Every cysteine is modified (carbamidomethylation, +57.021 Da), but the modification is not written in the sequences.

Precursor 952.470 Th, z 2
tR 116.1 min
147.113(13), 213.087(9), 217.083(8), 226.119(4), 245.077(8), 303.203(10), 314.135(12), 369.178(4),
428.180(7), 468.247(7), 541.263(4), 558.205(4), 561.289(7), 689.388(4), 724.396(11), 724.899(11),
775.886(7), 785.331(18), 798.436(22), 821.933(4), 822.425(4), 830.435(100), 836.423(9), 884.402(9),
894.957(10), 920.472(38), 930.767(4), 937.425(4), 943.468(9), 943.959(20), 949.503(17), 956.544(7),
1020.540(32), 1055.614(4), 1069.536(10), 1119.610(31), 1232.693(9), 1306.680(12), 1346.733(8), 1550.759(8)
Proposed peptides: {"DEPDTNLVALM[Oxidation]KEEGVK": "high"}
Modifications: oxidation on M11 | Chemical formula: C80H134N20O31S | Calculated monoisotopic mass: 1902.9245 Da | Matched intensity: 88% | Cleavages seen: 13 of 16 | Residues the ladder does not order: P3-D4, G15-V16
Ion assignments: 147.113 is y1, 213.087 is internal PD, 217.083 is a2, 245.077 is b2, 303.203 is y3, 314.135 is a3, 428.180 is internal PDTN, 541.263 is internal PDTNL, 558.205 is b5, 561.289 is y5, 689.388 is y6, 724.396 is y13++, 724.899 is y13++ 13C, 785.331 is b7, 798.436 is y15-CH4SO++, 830.435 is y15++, 836.423 is y7, 884.402 is b8, 894.957 is y16++, 920.472 is prec-CH4SO++, 937.425 is b9-H2O, 943.468 is prec-H2O++, 943.959 is prec-NH3++, 949.503 is y8, 956.544 is y9-CH4SO, 1020.540 is y9, 1055.614 is y10-CH4SO, 1119.610 is y10, 1232.693 is y11, 1346.733 is y12

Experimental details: The sample under study is from Homo sapiens. The sample: material: cells; strain: 143B.TK- and its rho0 derivative (mixed); method: SILAC labelling, Q Exactive; silac mix: rho0 cells versus parental 143B.TK- cells. Protein digestion was performed with trypsin. The experiment used HCD for fragmentation.